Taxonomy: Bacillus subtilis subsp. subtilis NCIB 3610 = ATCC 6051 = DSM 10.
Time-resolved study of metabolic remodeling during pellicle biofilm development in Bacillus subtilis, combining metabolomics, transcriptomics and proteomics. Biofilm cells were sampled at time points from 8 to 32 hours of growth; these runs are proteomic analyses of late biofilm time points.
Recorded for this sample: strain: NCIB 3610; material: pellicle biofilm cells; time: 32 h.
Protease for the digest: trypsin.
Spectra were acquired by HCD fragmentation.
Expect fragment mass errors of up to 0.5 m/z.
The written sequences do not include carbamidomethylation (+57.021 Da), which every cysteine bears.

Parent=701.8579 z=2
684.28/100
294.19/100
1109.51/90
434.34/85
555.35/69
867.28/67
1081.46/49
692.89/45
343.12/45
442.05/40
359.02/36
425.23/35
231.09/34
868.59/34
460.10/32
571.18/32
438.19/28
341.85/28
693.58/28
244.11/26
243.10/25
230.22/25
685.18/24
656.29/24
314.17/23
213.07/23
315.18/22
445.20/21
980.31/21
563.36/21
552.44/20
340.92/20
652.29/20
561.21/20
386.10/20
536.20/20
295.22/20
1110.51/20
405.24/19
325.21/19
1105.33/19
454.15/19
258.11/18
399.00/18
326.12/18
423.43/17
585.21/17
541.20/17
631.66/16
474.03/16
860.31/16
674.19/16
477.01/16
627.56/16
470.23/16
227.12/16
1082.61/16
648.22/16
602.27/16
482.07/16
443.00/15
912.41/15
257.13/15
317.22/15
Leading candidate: SRGHINSDLEFK
Confidence in the match: 90%
PTMs: none; Elemental formula: C60H95N19O20; Explained intensity: 32%; Protein match: Cytochrome c oxidase subunit 4B (ctaF, P24013)
Explained peaks:
  227.12 b(2)-NH3
  244.11 b(2)
  294.19 y(2)
  434.34 b(8)^2
  438.19 b(4)
  536.20 y(4)
  555.35 b(10)^2
  648.22 b(6)-NH3
  692.89 p-H2O^2
  867.28 b(8)
  1109.51 b(10)
  1110.51 b(10) iso1